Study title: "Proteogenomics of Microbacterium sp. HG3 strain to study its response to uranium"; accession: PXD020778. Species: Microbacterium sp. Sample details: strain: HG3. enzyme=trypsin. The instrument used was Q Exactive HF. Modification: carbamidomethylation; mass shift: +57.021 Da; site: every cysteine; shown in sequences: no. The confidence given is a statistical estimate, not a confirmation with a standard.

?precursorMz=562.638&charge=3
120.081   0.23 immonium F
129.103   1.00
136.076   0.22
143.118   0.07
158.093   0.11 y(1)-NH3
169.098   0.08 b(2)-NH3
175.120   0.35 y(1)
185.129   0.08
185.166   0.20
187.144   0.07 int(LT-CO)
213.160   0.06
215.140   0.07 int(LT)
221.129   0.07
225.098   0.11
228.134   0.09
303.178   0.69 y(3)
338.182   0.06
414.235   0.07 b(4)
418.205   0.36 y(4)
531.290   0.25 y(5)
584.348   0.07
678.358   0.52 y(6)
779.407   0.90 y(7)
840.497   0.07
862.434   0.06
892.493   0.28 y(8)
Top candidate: KGIDKDHLTFLDAGR, very strong, 99%
Backbone bonds with an ion: 8 of 14; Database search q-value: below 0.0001